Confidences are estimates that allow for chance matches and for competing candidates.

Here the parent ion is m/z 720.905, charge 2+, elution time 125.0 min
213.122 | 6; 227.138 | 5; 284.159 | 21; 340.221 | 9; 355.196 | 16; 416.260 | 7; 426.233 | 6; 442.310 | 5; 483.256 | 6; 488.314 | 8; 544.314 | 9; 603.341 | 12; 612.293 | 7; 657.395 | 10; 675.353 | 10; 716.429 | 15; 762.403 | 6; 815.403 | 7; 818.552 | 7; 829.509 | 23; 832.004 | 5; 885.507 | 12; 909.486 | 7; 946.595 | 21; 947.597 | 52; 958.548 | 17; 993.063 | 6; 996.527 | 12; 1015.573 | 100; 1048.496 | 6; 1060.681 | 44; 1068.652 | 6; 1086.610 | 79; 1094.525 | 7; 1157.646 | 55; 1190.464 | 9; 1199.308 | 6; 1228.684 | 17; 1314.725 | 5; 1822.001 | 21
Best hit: [Acetyl]-AVAAAGELLDLLSR (prob. 99%)
Molecular formula: C63H109N17O21
Calculated mass: 1439.7984 Da
Matched intensity: 57%
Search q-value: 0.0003
Protein: JmjC domain-containing protein (LOC112295875, A0A2K1L1A9)
Location: 2-15
Organism: Physcomitrium patens
Measured neutral mass: 1439.795 Da
Fragment ions:
488.314 → y4
603.341 → y5
716.429 → y6
829.509 → y7
958.548 → y8
1015.573 → y9
1086.610 → y10
1157.646 → y11
1228.684 → y12
213.122 → b2
284.159 → b3
355.196 → b4
426.233 → b5
483.256 → b6
612.293 → b7

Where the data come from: The sample material stems from Physcomitrium patens. Peptides were produced with trypsin as the protease. Instrument = LTQ Orbitrap Velos.